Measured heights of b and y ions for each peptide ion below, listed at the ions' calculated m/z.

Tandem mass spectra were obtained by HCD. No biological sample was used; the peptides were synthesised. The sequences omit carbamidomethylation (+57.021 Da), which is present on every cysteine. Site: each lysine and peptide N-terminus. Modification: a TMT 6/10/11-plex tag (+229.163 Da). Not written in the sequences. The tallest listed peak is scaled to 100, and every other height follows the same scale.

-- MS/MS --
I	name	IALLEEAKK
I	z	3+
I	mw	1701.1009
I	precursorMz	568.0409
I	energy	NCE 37
m/e,rel_int [%],label
343.254,48,b1
367.270,6,y2^2
376.276,26,y1
402.789,41,y3^2
414.291,37,b2
467.310,30,y4^2
527.375,38,b3
531.832,18,y5^2
588.374,32,y6^2
640.460,21,b4
644.916,34,y7^2
663.924,15,b8^2
680.434,100,y8^2
733.534,6,y2
769.502,20,b5
804.571,8,y3
898.545,18,b6
933.613,11,y4
969.582,6,b7
1062.656,14,y5
1175.740,9,y6
1288.824,2,y7
1359.861,2,y8

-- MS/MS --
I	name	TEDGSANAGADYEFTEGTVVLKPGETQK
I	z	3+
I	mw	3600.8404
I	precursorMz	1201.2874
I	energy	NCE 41
m/e,rel_int [%],label
331.218,16,b1
376.276,33,y1
460.260,16,b2
504.334,15,y2
575.287,64,b3
605.382,20,y3
623.382,9,y7^2
632.309,12,b4
719.341,32,b5
790.378,22,b6
791.446,10,y5
888.499,100,y6
904.421,43,b7
975.458,15,b8
1032.479,17,b9
1103.517,9,b10
1218.544,26,b11
1245.757,9,y7
1358.841,5,y8
1381.607,5,b12
1510.650,5,b13

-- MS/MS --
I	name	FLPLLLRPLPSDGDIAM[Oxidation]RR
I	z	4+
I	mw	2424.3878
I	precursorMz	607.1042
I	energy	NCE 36
m/e,rel_int [%],label
166.114,3,y2^2
175.119,18,y1
275.150,1,y4^2
331.220,1,y2
331.692,59,y5^2
377.239,17,b1
417.716,38,y7^2
490.323,34,b2
541.868,18,b7^2
549.293,2,y4
567.272,7,y10^2
590.394,1,b8^2
623.814,1,y11^2
646.031,4,y17^3
646.936,23,b9^2
672.340,16,y12^2
683.726,4,y18^3
700.460,25,b4
738.979,6,b11^2
751.099,4,b18^3
796.492,66,b12^2
813.544,15,b5
825.003,6,b13^2
882.516,100,b14^2
926.628,5,b6
939.059,4,b15^2
968.543,1,y17^2
974.577,2,b16^2
1025.085,3,y18^2

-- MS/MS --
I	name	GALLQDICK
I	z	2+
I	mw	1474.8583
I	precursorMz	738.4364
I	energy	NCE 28
m/e,rel_int [%],label
287.192,16,b1
358.229,40,b2
376.276,32,y1
471.313,51,b3
536.306,47,y2
584.397,51,b4
649.390,100,y3
712.456,31,b5
764.417,36,y4
827.482,88,b6
892.476,36,y5
940.567,15,b7
1005.560,23,y6
1100.597,6,b8
1118.644,13,y7
1189.681,4,y8

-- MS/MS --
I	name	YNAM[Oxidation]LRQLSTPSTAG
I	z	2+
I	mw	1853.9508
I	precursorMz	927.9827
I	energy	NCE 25
m/e,rel_int [%],label
432.209,100,y5
712.382,100,b10^2
854.948,50,b13^2
890.467,100,b14^2

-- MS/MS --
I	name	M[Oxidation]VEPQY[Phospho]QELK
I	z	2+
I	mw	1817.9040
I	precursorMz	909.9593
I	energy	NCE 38
m/e,rel_int [%],label
376.276,100,y1
377.206,45,b1
476.274,15,b2
489.360,46,y2
605.317,27,b3
607.805,11,y7^2
618.402,19,y3
746.461,12,y4
830.428,3,b5
989.491,8,y5
1214.602,39,y7
1343.645,3,y8
1442.713,4,y9

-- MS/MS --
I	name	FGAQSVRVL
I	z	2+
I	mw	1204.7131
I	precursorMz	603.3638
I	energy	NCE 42
m/e,rel_int [%],label
132.102,8,y1
231.170,27,y2
377.239,41,b1
387.271,18,y3
434.260,39,b2
486.340,15,y4
488.282,61,b7^2
505.297,92,b3
537.817,7,b8^2
573.372,15,y5
633.356,96,b4
701.430,10,y6
720.388,100,b5
772.468,11,y7
819.456,30,b6
829.489,60,y8

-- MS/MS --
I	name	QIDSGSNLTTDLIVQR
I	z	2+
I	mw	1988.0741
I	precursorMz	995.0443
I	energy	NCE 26
m/e,rel_int [%],label
175.119,19,y1
303.178,8,y2
358.229,40,b1
402.246,13,y3
471.313,27,b2
515.330,6,y4
586.340,100,b3
628.414,84,y5
673.372,11,b4
730.393,5,b5
743.441,4,y6
816.434,1,y15^2
817.425,6,b6
844.489,6,y7
931.468,9,b7
945.536,10,y8
1044.552,10,b8
1058.620,5,y9
1145.600,6,b9
1172.663,4,y10
1246.648,2,b10
1259.695,3,y11
1316.717,8,y12
1361.675,43,b11
1403.749,53,y13
1474.759,6,b12
1518.776,15,y14
1587.843,8,b13
1631.860,13,y15
1814.970,4,b15

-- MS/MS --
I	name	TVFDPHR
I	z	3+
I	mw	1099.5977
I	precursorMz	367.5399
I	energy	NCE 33
m/e,rel_int [%],label
156.593,9,y2^2
175.119,63,y1
205.119,100,y3^2
312.178,89,y2
331.218,55,b1
409.231,82,y3
430.286,92,b2
524.258,6,y4
577.355,21,b3
671.326,2,y5
692.382,42,b4

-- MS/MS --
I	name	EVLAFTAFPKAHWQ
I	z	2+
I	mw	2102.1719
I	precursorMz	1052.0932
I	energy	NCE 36
m/e,rel_int [%],label
333.156,11,y2
359.213,100,b1
458.281,98,b2
470.215,18,y3
541.252,5,y4
571.365,98,b3
642.402,92,b4
781.971,28,b10^2
789.471,41,b5
817.490,28,b11^2
886.019,51,b12^2
890.518,29,b6
898.510,4,y5
961.556,37,b7
979.059,10,b13^2
995.562,80,y6
1108.624,27,b8
1142.631,21,y7
1213.668,17,y8
1314.716,16,y9
1461.784,13,y10
1532.821,10,y11
1562.935,3,b10
1645.905,4,y12
1744.974,3,y13

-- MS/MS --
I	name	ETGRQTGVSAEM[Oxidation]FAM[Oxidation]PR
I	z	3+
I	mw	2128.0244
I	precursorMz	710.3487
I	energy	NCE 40
m/e,rel_int [%],label
175.119,24,y1
272.172,35,y2
337.195,30,b4^2
359.213,21,b1
401.224,5,b5^2
419.207,3,y3
451.748,4,b6^2
460.260,8,b2
480.259,10,b7^2
490.244,5,y4
517.282,12,b3
529.793,12,b8^2
573.309,45,b9^2
608.828,28,b10^2
637.313,8,y5
673.349,100,b11^2
746.867,18,b12^2
820.401,9,b13^2
855.920,4,b14^2
959.511,6,b7
1058.579,4,b8
1145.611,3,b9
1216.648,3,b10
1345.691,6,b11

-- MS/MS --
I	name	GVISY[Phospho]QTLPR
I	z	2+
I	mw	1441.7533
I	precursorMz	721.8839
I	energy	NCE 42
m/e,rel_int [%],label
175.119,43,y1
272.172,100,y2
287.192,51,b1
385.256,23,y3
386.260,68,b2
486.303,9,y4
499.344,57,b3
586.376,35,b4
614.362,4,y5
829.406,11,b5
857.392,3,y6
944.424,8,y7
957.464,13,b6
1057.508,7,y8
1058.512,7,b7
1156.576,2,y9

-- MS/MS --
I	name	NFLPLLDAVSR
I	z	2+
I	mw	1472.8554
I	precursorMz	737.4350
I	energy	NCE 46
m/e,rel_int [%],label
175.119,43,y1
262.151,12,y2
344.213,100,b1
361.219,6,y3
432.257,85,y4
491.282,85,b2
547.283,6,y5
604.366,66,b3
660.367,4,y6
701.418,5,b4
773.452,3,y7
814.502,17,b5
870.504,17,y8
927.586,1,b6
983.588,3,y9
1042.613,5,b7
1130.657,2,y10